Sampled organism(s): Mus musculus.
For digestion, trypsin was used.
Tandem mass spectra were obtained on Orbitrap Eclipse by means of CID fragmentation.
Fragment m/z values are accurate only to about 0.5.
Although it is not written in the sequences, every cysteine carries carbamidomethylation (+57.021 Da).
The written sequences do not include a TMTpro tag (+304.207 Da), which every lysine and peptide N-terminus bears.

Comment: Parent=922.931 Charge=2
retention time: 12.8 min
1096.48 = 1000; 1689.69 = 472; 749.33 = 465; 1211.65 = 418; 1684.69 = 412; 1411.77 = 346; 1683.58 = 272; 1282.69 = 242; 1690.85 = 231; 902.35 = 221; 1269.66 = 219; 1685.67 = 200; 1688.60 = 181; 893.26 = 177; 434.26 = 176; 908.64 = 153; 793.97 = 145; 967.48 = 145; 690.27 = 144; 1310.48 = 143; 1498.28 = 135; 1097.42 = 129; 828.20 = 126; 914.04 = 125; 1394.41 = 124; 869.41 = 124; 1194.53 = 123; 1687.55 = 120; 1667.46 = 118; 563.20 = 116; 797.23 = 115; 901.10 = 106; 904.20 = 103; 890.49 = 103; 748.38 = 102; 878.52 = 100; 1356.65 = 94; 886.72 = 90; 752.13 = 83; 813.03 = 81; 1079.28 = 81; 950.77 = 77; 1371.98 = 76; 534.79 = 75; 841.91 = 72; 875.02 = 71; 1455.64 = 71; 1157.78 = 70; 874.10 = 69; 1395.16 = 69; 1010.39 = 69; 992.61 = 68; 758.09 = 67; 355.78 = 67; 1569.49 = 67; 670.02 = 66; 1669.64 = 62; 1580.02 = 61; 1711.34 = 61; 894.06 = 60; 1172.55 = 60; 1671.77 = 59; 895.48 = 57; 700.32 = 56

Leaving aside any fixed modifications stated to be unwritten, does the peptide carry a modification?
No modifications to list.

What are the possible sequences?
EEADENYNSVNTR
Certainty: 99%
Next best: -

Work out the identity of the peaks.
690.27,y6
967.48,y8
1096.48,y9
1211.65,y10
1282.69,y11
1411.77,y12
434.26,b1
563.20,b2
749.33,b4
878.52,b5
992.61,b6
1269.66,b8
1356.65,b9
1455.64,b10
1569.49,b11
1194.53,y10-NH3
914.04,precursor-H2O^2
1097.42,y9 M+1

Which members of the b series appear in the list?
b1, b2, b4, b5, b6, b8, b9, b10 and b11.

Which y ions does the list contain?
y6, y8, y9, y10, y11 and y12.

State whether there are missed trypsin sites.
There are none.

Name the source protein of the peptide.
Syntaxin-4 (Stx4, P70452), residues 109 to 121.